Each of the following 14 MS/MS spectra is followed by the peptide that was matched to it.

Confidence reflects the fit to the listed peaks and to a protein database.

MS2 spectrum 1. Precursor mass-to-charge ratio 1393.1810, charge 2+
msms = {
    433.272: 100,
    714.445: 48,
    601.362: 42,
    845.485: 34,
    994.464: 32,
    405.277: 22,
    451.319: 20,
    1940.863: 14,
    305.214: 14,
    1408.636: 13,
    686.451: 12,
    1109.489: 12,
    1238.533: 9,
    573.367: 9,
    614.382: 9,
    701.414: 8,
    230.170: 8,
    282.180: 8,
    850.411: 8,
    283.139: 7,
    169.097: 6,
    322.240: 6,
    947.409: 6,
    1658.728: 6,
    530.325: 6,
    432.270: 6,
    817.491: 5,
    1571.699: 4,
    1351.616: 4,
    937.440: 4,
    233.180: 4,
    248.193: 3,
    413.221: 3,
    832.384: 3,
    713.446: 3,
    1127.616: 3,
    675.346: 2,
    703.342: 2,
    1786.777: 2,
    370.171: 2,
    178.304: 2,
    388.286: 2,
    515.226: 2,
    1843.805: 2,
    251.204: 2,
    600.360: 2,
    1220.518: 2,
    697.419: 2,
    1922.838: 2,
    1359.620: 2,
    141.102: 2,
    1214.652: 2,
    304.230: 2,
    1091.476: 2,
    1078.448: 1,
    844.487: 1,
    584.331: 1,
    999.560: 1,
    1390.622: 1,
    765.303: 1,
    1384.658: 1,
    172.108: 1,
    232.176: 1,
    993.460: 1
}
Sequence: [+304.2071]-QPAIMPGQSYGLEDGSC[+45.9877]SYK[+304.2071], probability 90%
Fragment matches:
b1 433.272
b4 714.445
b3 601.362
b5 845.485
y6 994.464
a1 405.277
y1 451.319
y15 1940.863
cleaved tag 305.214
y10 1408.636
a4 686.451
y7 1109.489
y8 1238.533
a3 573.367
y2 614.382
y3 701.414
int. PAI 282.180
y4 850.411
int. PGQ 283.139
int. PA 169.097
y12 1658.728
b2 530.325
a5 817.491
y11 1571.699
y9 1351.616
y5 937.440
int. PAIM 413.221
b8 1127.616
y13 1786.777
int. PGQS 370.171
y14 1843.805
y8-H2O 1220.518
b4-NH3 697.419
y15-H2O 1922.838
int. PA-CO 141.102
b9 1214.652
y7-H2O 1091.476
b3-NH3 584.331
b7 999.560
y10-H2O 1390.622
prec-NH3++ 1384.658

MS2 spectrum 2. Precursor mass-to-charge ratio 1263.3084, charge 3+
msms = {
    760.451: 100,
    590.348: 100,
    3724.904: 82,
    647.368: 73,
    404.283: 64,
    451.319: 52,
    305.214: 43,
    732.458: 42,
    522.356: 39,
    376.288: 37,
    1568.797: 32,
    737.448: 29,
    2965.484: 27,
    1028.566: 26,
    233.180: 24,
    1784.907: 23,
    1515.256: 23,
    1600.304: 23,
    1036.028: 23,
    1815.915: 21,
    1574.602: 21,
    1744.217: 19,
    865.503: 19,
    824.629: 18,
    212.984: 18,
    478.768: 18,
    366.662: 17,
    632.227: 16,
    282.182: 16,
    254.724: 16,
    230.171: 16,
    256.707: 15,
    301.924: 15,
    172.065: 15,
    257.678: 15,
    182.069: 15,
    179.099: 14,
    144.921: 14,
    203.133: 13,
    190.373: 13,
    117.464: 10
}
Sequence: (+304.21)-VADGLPLAASM(+15.99)QEDEQSGRDLQQYQSQAK(+304.21), probability 90%
Molecular formula: C147[13C]14H261N41[15N]4O57S
Theoretical neutral mass: 3786.8980 Da
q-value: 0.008
Fragment matches:
b5 760.451
b3 590.348
b4 647.368
b1 404.283
y1 451.319
cleaved tag 305.214
a5 732.458
y2 522.356
a1 376.288
y4 737.448
y6 1028.566
y5 865.503
int. PLA 282.182

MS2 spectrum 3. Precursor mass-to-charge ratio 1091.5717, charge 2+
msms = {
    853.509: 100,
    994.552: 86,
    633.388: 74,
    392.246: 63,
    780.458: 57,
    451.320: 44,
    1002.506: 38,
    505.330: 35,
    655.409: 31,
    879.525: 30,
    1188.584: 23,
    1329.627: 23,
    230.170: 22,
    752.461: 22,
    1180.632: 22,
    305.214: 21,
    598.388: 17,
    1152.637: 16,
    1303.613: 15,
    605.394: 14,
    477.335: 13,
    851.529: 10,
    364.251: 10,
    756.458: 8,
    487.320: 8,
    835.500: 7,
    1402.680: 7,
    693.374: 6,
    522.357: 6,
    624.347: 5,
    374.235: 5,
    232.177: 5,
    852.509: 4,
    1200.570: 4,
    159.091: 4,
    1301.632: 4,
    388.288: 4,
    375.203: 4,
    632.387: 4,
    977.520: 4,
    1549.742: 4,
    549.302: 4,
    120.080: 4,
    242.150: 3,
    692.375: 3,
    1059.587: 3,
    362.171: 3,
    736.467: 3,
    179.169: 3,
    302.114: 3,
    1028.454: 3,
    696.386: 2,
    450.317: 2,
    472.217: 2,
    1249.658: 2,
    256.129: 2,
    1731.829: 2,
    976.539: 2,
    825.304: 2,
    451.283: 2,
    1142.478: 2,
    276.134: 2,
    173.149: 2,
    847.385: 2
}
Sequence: [+304.2071]-SIQFVDWC[+45.9877]PTGFK[+304.2071], probability 90%
Fragment matches:
y5 853.509
b6 994.552
b3 633.388
b1 392.246
b4 780.458
y1 451.320
y6 1002.506
b2 505.330
y3 655.409
b5 879.525
y7 1188.584
b8 1329.627
a4 752.461
b7 1180.632
cleaved tag 305.214
y2 598.388
a7 1152.637
y8 1303.613
a3 605.394
a2 477.335
a5 851.529
a1 364.251
y4 756.458
b2-H2O 487.320
y5-H2O 835.500
y9 1402.680
W immonium 159.091
a8 1301.632
int. QFV 375.203
b6-NH3 977.520
y10 1549.742
F immonium 120.080
int. IQ 242.150
int. FVD 362.171
int. DW 302.114
int. PTG 256.129
b12 1731.829
b6-H2O 976.539
int. QF 276.134

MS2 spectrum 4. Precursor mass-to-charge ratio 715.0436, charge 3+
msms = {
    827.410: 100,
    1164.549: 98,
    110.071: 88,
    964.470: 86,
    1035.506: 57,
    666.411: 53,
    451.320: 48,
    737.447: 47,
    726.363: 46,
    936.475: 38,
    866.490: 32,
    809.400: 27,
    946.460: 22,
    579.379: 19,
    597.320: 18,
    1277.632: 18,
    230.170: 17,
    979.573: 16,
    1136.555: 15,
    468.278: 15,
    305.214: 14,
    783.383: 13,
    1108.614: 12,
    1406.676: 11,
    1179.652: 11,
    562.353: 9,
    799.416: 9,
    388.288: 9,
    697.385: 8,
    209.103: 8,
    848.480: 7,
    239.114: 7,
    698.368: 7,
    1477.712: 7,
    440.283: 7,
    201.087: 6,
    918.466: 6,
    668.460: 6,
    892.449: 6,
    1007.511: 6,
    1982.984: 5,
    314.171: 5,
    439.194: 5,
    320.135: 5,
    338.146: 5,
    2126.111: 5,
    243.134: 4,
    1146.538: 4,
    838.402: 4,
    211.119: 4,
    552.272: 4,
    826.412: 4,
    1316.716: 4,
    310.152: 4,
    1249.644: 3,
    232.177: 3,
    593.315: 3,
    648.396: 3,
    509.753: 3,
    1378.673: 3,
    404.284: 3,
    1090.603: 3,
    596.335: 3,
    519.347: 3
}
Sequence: (+304.21)-YEETHAELEASQK(+304.21), probability 99%
Molecular formula: C81[13C]14H149N19[15N]4O32
Theoretical neutral mass: 2142.1090 Da
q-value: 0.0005
Fragment matches:
b4 827.410
b7 1164.549
H immonium 110.071
b5 964.470
b6 1035.506
y3 666.411
y1 451.320
y4 737.447
b3 726.363
a5 936.475
y5 866.490
b4-H2O 809.400
b5-H2O 946.460
y2 579.379
b2 597.320
b8 1277.632
y6 979.573
a7 1136.555
b1 468.278
cleaved tag 305.214
y7 1108.614
b9 1406.676
y8 1179.652
y2-NH3 562.353
a4 799.416
int. HA 209.103
y5-H2O 848.480
int. TH 239.114
a3 698.368
b10 1477.712
a1 440.283
int. AE 201.087
a6 1007.511
int. AEL 314.171
int. ETHA 439.194
int. HAE-H2O 320.135
int. HAE 338.146
int. EL 243.134
b7-H2O 1146.538
int. TH-CO 211.119
y9 1316.716
int. THA 310.152
a8 1249.644
y3-H2O 648.396
a9 1378.673
y7-H2O 1090.603

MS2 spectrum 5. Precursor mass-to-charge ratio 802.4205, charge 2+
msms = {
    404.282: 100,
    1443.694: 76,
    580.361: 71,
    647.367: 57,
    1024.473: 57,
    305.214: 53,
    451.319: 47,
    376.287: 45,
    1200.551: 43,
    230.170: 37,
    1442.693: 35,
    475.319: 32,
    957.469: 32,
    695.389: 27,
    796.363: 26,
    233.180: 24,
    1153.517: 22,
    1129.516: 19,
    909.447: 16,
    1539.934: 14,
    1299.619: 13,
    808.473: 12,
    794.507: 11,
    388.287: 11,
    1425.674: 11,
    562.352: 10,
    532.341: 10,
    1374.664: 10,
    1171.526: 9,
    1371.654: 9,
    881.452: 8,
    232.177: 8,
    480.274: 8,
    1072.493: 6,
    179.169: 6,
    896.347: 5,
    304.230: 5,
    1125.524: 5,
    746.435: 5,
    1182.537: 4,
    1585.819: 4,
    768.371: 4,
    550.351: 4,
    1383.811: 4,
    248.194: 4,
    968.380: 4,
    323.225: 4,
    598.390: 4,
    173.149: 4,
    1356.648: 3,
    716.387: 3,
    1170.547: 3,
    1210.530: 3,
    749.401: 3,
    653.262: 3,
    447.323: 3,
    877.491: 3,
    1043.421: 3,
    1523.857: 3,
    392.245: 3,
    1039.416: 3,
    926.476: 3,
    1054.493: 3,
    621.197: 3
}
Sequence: [+304.2071]-VAGDC[+45.9877]LDEK[+304.2071], probability 90%
Fragment matches:
b1 404.282
y2 580.361
b4 647.367
b7 1024.473
cleaved tag 305.214
y1 451.319
a1 376.287
y8 1200.551
b2 475.319
y5 957.469
y3 695.389
b5 796.363
b8 1153.517
y7 1129.516
b6 909.447
y4 808.473
y2-H2O 562.352
b3 532.341
a6 881.452
y6 1072.493
a8 1125.524
y8-H2O 1182.537
a5 768.371
a2 447.323
y6-H2O 1054.493

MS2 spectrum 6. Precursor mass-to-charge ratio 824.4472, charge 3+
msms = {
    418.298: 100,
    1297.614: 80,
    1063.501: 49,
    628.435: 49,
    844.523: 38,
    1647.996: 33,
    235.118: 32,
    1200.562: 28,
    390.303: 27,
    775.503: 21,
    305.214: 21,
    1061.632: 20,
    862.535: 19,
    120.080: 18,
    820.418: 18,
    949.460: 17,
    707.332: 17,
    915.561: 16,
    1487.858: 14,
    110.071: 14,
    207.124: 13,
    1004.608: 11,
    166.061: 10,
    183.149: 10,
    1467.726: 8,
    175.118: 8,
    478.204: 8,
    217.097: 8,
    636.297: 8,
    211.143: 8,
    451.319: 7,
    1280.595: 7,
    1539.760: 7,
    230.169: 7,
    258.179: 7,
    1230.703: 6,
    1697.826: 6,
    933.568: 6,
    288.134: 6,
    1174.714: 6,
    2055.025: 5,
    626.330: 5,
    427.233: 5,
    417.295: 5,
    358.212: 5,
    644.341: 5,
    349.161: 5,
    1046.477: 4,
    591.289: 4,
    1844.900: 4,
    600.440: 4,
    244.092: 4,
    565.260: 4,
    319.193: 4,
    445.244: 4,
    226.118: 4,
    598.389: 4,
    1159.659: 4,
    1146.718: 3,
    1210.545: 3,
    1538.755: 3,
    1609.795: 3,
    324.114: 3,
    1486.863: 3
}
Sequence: [+304.2071]-IPIFSAAGLPHNEIAAQIC[+45.9877]R, probability 90%
Fragment matches:
b1 418.298
y11 1297.614
y9 1063.501
b3 628.435
b5-H2O 844.523
int. PH 235.118
y10 1200.562
a1 390.303
b4 775.503
cleaved tag 305.214
b8 1061.632
b5 862.535
F immonium 120.080
y7 820.418
y8 949.460
y6 707.332
b6-H2O 915.561
H immonium 110.071
int. PH-CO 207.124
b7 1004.608
int. PI-CO 183.149
y13 1467.726
y1 175.118
int. PHNE 478.204
y5 636.297
int. PI 211.143
y11-NH3 1280.595
b6 933.568
b9 1174.714
int. PIF 358.212
int. PHN 349.161
y9-NH3 1046.477
int. PHNEI 591.289
a3 600.440
int. NE 244.092
y4 565.260
int. PIFS 445.244
a9 1146.718
y14 1538.755
y15 1609.795
y2 324.114

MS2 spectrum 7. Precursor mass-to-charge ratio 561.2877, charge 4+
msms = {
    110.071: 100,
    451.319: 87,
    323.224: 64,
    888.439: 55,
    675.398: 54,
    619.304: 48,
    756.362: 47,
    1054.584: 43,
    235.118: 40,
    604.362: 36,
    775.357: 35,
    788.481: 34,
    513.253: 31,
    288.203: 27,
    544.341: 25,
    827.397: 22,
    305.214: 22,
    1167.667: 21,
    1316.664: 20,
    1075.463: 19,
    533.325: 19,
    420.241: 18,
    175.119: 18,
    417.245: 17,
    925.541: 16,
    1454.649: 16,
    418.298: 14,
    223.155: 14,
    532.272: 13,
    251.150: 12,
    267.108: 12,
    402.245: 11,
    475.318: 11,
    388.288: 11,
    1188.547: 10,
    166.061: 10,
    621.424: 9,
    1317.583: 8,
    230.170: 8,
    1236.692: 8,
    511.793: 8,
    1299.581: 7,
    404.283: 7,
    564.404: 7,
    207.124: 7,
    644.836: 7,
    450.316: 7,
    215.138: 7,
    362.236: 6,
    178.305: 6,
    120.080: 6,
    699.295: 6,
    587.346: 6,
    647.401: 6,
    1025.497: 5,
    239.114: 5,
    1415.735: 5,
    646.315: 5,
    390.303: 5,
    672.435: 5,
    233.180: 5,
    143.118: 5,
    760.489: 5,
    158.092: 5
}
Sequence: [+304.2071]-DLAALHEIC[+45.9877]VAHSDELR, probability 90%
Fragment matches:
H immonium 110.071
b4 675.398
y5 619.304
y6 756.362
b7 1054.584
b3 604.362
b5 788.481
y2 288.203
y7 827.397
cleaved tag 305.214
b8 1167.667
b9 1316.664
y9 1075.463
b2 533.325
b1 420.241
y1 175.119
y3 417.245
b6 925.541
y12 1454.649
int. LH-CO 223.155
y4 532.272
int. LH 251.150
int. HE 267.108
y10 1188.547
y11 1317.583
y11-H2O 1299.581
a4 647.401
b16-H2O++ 1025.497
int. HE-CO 239.114
b10 1415.735
a5 760.489
y1-NH3 158.092

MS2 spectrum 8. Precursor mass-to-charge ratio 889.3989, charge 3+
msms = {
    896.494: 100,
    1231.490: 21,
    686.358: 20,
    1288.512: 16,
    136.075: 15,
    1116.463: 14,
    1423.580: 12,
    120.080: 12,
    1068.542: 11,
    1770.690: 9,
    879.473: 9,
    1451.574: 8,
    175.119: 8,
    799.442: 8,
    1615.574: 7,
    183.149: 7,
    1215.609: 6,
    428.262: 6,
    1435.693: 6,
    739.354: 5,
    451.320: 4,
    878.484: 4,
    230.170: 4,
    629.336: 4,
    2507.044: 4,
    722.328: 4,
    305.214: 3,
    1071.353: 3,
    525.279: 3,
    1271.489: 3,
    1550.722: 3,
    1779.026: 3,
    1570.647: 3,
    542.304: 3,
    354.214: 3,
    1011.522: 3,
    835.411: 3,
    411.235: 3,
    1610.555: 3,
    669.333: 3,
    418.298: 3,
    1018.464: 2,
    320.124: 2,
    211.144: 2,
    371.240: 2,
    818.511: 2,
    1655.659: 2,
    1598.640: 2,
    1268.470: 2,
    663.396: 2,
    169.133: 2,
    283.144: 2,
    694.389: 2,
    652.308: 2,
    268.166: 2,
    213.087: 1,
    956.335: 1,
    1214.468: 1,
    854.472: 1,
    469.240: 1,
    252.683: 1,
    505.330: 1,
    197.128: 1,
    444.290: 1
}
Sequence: [+304.2071]-RC[+45.9877]ELC[+45.9877]DDGYFGDPLGSNGPVR, probability 90%
Fragment matches:
y9 896.494
b7 1231.490
y7 686.358
b8 1288.512
Y immonium 136.075
b6 1116.463
a9 1423.580
F immonium 120.080
y11 1068.542
b12 1770.690
y9-NH3 879.473
b9 1451.574
y1 175.119
y8 799.442
int. PL-CO 183.149
y12 1215.609
y4 428.262
y14 1435.693
b3 739.354
y9-H2O 878.484
y6 629.336
b3-NH3 722.328
cleaved tag 305.214
y5-NH3 525.279
b8-NH3 1271.489
y15 1550.722
a10 1570.647
y5 542.304
y3-NH3 354.214
y10 1011.522
b4-NH3 835.411
y4-NH3 411.235
y7-NH3 669.333
int. FGD 320.124
int. PL 211.144
y3 371.240
b11 1655.659
b10 1598.640
int. PV-CO 169.133
int. PLG 268.166
int. DP 213.087
b7-NH3 1214.468
int. PLGSN 469.240
int. PV 197.128

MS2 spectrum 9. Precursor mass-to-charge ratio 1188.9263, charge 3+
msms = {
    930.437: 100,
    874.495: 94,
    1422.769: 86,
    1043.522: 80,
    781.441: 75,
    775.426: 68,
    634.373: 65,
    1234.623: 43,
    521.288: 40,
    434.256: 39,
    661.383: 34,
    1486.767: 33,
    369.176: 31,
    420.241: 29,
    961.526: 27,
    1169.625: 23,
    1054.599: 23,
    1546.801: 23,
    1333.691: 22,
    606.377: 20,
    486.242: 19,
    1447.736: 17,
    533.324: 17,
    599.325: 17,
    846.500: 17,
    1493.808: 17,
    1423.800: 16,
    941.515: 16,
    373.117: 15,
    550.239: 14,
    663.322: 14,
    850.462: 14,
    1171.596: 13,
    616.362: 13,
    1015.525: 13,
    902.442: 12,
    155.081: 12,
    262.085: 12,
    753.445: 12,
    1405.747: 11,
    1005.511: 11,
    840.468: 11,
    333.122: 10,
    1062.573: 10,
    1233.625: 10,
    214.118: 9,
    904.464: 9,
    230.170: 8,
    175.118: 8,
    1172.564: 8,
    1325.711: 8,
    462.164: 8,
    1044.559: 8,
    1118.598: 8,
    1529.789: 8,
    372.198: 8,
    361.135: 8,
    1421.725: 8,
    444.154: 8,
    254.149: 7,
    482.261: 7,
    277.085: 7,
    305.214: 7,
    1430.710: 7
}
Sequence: (+304.21)-DLQNVSTGDVNVEM(+15.99)NAAPGVDLTQLLNNM(+15.99)R, probability 99%
Molecular formula: C141[13C]7H247N41[15N]2O54S2
Theoretical neutral mass: 3563.7521 Da
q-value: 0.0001
Fragment matches:
b5 874.495
y13-CH4SO 1422.769
b4 775.426
b9 1234.623
b3 661.383
y13 1486.767
int. PGVD 369.176
b1 420.241
b6 961.526
y10-CH4SO 1169.625
y9-CH4SO 1054.599
b12 1546.801
b10 1333.691
y4-CH4SO 486.242
b11 1447.736
b2 533.324
y5-CH4SO 599.325
a5 846.500
y14-CH4SO 1493.808
y8-CH4SO 941.515
y4 550.239
y5 663.322
y8 1005.511
y7-CH4SO 840.468
int. M(+15.99)NA 333.122
b7 1062.573
y10 1233.625
y7 904.464
y1 175.118
y12-CH4SO 1325.711
int. EM(+15.99)NA 462.164
b7-H2O 1044.559
y9 1118.598
y3-CH4SO 372.198
int. STGD 361.135
int. PGV 254.149
int. PGVDL 482.261
cleaved tag 305.214
b11-NH3 1430.710

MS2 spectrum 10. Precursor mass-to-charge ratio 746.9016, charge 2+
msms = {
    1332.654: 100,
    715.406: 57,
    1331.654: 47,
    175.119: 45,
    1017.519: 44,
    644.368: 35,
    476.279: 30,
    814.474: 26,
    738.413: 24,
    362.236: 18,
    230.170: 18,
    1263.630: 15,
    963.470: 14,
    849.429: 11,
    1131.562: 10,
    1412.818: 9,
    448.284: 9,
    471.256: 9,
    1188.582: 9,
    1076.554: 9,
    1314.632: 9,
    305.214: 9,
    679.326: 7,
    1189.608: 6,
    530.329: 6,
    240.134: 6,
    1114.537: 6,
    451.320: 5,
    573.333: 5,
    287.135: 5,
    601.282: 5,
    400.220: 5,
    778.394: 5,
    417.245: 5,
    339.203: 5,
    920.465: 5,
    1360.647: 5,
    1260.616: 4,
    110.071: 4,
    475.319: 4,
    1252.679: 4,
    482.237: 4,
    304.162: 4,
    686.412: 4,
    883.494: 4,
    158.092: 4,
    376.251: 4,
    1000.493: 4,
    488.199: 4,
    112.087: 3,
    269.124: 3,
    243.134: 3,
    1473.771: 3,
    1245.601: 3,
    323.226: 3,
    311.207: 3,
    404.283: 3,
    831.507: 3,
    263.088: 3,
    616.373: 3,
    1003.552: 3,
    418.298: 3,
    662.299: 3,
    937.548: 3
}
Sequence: [+304.2071]-GNPAAVC[+45.9877]LLER, probability 90%
Fragment matches:
b5 715.406
y1 175.119
y9 1017.519
b4 644.368
b2 476.279
b6 814.474
b1 362.236
b7 963.470
y7 849.429
y10 1131.562
a2 448.284
b8 1076.554
cleaved tag 305.214
y5 679.326
y4 530.329
int. PAA 240.134
y10-NH3 1114.537
b3 573.333
y2-NH3 287.135
int. PAAVC[+45.9877]L 601.282
y3-NH3 400.220
y6 778.394
y3 417.245
int. PAAV 339.203
y8 920.465
y2 304.162
y1-NH3 158.092
y9-NH3 1000.493
int. PAAVC[+45.9877] 488.199
R-NH3 immonium 112.087
int. LE 243.134
int. C[+45.9877]L 263.088
a4 616.373
y5-NH3 662.299

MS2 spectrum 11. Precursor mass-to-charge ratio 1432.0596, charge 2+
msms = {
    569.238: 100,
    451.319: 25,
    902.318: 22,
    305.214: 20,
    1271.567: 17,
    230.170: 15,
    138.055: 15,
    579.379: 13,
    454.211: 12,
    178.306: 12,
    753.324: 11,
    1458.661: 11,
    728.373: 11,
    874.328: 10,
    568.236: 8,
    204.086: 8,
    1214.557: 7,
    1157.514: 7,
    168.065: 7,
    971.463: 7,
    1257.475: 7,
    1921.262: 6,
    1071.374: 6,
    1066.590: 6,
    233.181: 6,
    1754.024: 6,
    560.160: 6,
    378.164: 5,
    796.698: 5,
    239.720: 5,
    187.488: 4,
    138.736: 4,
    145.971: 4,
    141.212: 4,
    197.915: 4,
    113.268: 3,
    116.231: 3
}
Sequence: [+304.2071]-C[+45.9877]DPSC[+45.9877]PNGSC[+45.9877]WGGGEENC[+45.9877]QK[+304.2071], probability 90%
Fragment matches:
b2 569.238
y1 451.319
b5 902.318
cleaved tag 305.214
y9 1271.567
y2 579.379
b1 454.211
b4 753.324
y3 728.373
a5 874.328
y8 1214.557
y7 1157.514
y5 971.463
b9 1257.475

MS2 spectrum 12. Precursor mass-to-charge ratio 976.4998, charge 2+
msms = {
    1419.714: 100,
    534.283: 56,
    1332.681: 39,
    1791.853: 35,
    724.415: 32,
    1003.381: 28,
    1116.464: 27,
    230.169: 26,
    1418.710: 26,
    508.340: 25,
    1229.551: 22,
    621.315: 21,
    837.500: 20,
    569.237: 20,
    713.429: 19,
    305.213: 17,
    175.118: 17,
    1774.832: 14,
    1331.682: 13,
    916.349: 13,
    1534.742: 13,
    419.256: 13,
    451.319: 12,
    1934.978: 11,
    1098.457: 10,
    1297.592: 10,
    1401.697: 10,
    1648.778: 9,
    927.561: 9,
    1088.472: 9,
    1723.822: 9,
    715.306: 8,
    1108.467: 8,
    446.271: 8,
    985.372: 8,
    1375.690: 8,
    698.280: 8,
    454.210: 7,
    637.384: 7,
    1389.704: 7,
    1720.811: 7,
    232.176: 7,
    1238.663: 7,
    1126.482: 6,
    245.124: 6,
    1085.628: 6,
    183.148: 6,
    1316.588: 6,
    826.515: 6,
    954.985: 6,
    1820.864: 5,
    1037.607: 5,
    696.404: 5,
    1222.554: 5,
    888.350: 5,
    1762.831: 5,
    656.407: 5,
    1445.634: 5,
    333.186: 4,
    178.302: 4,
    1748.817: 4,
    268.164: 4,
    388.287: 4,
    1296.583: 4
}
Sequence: [+304.2071]-NDSPC[+45.9877]GTTIGPILASR, probability 90%
Fragment matches:
b2 534.283
y14 1418.710
b3 621.315
y7 713.429
cleaved tag 305.213
y1 175.118
y13 1331.682
b1 419.256
y9 927.561
b8-H2O 1108.467
y4 446.271
b8 1126.482
y2-NH3 245.124
y11 1085.628
y8 826.515
y7-NH3 696.404
y6 656.407
y3 333.186
int. IGP 268.164
b10 1296.583

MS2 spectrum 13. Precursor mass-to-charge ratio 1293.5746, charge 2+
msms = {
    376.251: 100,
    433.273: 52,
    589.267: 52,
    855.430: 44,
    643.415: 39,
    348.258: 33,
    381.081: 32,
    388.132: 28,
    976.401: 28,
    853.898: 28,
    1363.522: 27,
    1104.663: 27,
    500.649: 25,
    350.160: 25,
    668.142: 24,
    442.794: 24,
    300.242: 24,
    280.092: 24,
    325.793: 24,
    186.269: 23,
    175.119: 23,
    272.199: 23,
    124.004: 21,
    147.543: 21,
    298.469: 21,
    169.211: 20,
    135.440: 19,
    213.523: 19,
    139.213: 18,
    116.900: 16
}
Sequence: (+304.21)-AGPLGGSSYEEEEEEEGGGGGER, probability 90%
Molecular formula: C99[13C]7H161N27[15N]2O46
Theoretical neutral mass: 2585.1326 Da
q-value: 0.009
Fragment matches:
b1 376.251
b2 433.273
y7 589.267
b4 643.415
a1 348.258
int. EEE 388.132
y10 976.401
y13 1363.522
y1 175.119

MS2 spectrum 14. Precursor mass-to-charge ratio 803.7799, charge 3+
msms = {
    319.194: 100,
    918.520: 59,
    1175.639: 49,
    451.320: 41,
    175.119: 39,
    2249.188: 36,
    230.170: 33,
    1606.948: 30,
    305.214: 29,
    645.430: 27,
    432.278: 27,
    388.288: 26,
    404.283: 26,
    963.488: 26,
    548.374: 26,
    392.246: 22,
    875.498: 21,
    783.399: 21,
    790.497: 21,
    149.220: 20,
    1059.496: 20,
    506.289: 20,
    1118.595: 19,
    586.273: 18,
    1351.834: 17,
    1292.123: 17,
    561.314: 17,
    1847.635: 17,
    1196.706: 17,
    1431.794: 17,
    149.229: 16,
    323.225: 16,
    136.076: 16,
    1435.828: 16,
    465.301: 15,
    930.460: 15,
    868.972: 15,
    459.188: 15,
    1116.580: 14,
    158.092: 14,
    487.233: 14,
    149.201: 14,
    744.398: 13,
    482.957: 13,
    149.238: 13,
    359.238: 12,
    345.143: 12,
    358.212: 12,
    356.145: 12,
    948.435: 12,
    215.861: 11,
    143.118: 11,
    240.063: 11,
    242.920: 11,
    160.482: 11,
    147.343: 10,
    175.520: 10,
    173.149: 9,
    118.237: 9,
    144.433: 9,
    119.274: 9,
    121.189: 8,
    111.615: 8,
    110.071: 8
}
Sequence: (+304.21)-SNYNFEK(+304.21)PFLWLSR, probability 95%
Molecular formula: C102[13C]14H171N23[15N]4O28
Theoretical neutral mass: 2408.3138 Da
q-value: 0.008
Fragment matches:
y7 918.520
y1 175.119
cleaved tag 305.214
b1 392.246
b4 783.399
b6 1059.496
b2 506.289
y4 561.314
Y immonium 136.076
b5 930.460
y1-NH3 158.092
y3-NH3 358.212

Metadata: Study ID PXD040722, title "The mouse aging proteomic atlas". Species sampled: Mus musculus. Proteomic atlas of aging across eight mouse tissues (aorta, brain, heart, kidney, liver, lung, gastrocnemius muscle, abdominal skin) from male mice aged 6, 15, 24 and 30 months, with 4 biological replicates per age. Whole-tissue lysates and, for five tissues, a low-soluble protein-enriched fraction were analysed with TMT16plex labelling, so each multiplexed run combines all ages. The enzyme used for digestion was trypsin. Measured on Orbitrap Fusion Lumos.